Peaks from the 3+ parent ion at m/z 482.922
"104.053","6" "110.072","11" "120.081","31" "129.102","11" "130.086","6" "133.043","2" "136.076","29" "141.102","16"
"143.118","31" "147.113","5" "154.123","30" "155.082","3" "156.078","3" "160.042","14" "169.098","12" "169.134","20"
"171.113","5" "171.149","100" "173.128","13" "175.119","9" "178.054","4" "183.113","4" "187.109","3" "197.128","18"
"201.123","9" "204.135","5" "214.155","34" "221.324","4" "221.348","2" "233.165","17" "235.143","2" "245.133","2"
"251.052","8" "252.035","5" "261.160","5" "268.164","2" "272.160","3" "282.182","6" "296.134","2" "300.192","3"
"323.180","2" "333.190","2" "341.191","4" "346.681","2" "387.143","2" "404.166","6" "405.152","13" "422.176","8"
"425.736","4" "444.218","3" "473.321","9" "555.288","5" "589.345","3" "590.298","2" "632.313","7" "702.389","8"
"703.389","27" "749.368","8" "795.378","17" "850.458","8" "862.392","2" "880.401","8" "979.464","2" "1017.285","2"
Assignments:
104.053  M immonium
110.072  H immonium
129.102  y1-H2O
130.086  y1-NH3
141.102  a2
147.113  y1
169.098  b2
187.109  y2-NH3
204.135  y2
268.164  b3
323.180  y3-H2O
341.191  y3
346.681  y6^2+
555.288  y5
590.298  y11^2+
749.368  y7
862.392  y8-H2O
880.401  y8
979.464  y9
Hits:
* APVVTVMGHVDHGK (99%)
Calculated mass: 1445.7449 Da
Intensity explained: 17%
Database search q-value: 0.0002
Neutral mass: 1445.744 Da
Order taken from the database: A1-P2, V4-T5, V10-D11

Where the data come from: Protease: trypsin. What were the spectra measured on? Orbitrap Fusion. The software merged each recognised isotope cluster into one peak at charge 1.